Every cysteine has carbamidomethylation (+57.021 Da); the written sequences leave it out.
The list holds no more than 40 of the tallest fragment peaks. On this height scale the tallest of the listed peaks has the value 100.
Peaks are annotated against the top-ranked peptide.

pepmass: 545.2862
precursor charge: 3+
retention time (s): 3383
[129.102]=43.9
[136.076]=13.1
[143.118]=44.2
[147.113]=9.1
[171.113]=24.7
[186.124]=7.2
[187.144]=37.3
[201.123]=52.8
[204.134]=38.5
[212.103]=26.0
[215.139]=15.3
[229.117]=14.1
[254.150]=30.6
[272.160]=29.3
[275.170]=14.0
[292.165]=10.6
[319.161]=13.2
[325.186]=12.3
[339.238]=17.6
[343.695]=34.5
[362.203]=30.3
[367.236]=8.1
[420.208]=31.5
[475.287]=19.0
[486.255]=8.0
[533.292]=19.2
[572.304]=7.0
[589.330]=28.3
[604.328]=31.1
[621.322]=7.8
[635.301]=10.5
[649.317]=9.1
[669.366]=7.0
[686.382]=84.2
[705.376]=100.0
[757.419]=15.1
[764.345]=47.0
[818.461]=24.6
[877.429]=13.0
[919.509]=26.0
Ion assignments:
686.38 → y7
201.12 → a2
764.35 → b6
129.10 → y1-H2O
204.13 → y2
343.70 → y7^2
362.20 → y4
589.33 → y6
212.10 → int. PN
475.29 → y5
757.42 → y8
229.12 → b2
275.17 → y3
136.08 → imm. Y
877.43 → b7
325.19 → int. PNL
292.17 → int. YK
635.30 → b5
147.11 → y1
486.26 → int. KDEI
186.12 → y2-H2O
572.30 → y6-NH3
Sequence: DIYKDEIAPNLSAGK
Match confidence: 99%
Calculated mass: 1632.8359 Da
Intensity explained: 53%
Cleavages seen: 11 of 14
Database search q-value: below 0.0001
Taxon: Streptococcus mutans
Residues whose order the peaks leave open: D1-I2, Y3-D5
Another precursor seems to contribute: GLTITAITDGK, 2+, precursor 545.31. Ions: b2 171.11, b3 272.16, y3 319.16, y4 420.21, y5 533.29, y6 604.33, y7 705.38, y8 818.46, y9 919.51

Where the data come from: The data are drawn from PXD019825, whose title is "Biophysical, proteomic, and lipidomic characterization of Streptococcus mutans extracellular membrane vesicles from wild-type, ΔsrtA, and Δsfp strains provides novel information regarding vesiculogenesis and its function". Organism: Streptococcus mutans serotype C. Proteins were subjected to digestion with trypsin. Run on Q Exactive HF.